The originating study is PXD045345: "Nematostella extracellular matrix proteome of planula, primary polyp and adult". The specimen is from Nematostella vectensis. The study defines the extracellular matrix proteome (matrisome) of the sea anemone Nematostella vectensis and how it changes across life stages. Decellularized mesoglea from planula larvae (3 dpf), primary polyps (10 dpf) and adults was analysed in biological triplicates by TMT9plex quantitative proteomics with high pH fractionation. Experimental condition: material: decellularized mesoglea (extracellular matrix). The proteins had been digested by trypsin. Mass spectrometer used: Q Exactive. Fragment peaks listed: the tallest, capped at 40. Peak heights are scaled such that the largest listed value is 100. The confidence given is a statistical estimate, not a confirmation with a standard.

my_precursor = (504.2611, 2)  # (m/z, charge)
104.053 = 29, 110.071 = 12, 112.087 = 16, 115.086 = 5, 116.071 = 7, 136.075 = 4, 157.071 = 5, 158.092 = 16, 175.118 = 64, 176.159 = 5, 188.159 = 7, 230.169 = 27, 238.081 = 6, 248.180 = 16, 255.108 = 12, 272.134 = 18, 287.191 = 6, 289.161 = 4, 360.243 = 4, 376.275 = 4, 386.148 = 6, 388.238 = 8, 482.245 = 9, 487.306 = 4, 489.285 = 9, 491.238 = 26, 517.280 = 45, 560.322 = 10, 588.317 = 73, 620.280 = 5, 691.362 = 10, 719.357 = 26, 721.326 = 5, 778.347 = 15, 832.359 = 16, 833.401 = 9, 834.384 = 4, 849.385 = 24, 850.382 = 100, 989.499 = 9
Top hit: [TMT6plex]-GTEAMNR
Match probability: 99%
Modifications: a TMT 6/10/11-plex tag on the N-terminus
Chemical formula: C37[13C]4H71N12[15N]O14S
Calculated monoisotopic mass: 1006.5069 Da
Error: +0.8 ppm
Share of listed intensity explained: 61%
Organism: Nematostella vectensis
Measured neutral mass: 1006.508 Da
Residues the ladder does not order: none
Labelled peaks: 104.053 is imm. M | 112.087 is imm. R-NH3 | 158.092 is y_1-NH3 | 175.118 is y_1 | 230.169 is intact tag | 272.134 is y_2-NH3 | 287.191 is b_1 | 289.161 is y_2 | 360.243 is a_2 | 388.238 is b_2 | 489.285 is a_3 | 491.238 is y_4 | 517.280 is b_3 | 560.322 is a_4 | 588.317 is b_4 | 620.280 is y_5 | 691.362 is a_5 | 719.357 is b_5 | 721.326 is y_6 | 833.401 is b_6